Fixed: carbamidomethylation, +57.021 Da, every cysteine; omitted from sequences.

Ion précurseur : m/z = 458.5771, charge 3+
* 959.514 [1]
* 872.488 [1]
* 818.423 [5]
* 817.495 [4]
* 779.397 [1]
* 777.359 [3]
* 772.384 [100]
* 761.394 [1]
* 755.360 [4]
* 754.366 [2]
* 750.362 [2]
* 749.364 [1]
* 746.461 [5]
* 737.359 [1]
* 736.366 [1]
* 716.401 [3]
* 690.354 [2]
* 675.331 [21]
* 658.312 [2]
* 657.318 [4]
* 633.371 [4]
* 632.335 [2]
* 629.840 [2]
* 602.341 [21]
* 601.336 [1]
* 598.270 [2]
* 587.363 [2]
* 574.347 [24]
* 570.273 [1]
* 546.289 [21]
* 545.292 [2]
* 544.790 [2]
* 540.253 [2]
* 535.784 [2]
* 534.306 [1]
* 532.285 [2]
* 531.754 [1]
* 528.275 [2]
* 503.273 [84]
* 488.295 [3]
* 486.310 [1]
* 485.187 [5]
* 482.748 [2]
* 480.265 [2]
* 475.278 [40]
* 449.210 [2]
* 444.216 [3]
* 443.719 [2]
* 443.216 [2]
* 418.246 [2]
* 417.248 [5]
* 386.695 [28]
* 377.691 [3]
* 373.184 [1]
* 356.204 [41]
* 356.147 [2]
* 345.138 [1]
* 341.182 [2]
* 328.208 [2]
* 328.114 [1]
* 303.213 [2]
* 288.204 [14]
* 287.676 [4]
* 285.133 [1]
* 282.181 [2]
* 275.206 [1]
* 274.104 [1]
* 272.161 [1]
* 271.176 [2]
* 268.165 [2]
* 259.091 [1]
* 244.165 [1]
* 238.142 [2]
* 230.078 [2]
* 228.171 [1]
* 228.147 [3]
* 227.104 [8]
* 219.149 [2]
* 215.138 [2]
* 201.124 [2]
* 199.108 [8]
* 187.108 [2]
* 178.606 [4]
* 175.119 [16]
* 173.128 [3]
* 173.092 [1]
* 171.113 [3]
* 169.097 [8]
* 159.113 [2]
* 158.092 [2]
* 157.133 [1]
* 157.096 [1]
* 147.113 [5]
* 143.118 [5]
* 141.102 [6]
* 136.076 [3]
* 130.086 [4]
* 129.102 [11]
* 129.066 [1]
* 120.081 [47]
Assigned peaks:
ion	m/z
y1 +R	175.119
y2 +I	288.204
y3 +E	417.248
y4 +E	546.289
y5 +E	675.331
y6 +P	772.384
y6²⁺	386.695
b2 +RA	228.147
b3 +Q	356.204
b3²⁺	178.606
b4 +F	503.273
b5 +V	602.341
y1-NH3	158.092
y2-NH3	271.176
y4-H2O	528.275
y5-H2O	657.318
y6-H2O	754.366
y6-NH3	755.360
y6-H2O²⁺	377.691
a3	328.208
a4	475.278
a5	574.347
int. PE-CO	199.108
int. PE	227.104
int. EE	259.091
int. PEE	356.147
int. PEEE	485.187
int. PEEEI	598.270
imm F	120.081
Top hit: RAQFVPEEEIR
Confidence: 99%
Theoretical neutral mass: 1372.7099 Da
Explained intensity: 76%
Bond coverage: 9 of 10
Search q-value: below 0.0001
Source protein: Complement C4B (Chido/Rodgers blood group) (LOC127366977, A0A8C4ES51)
Protein positions: 1088-1098
Organism: Dicentrarchus labrax
Residues whose order the peaks leave open: R1-A2

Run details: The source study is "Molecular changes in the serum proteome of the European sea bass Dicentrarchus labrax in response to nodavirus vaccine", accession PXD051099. Biological source: Dicentrarchus labrax. The sample: material: blood serum. The digestion used trypsin. For these measurements the instrument was Orbitrap Exploris 480.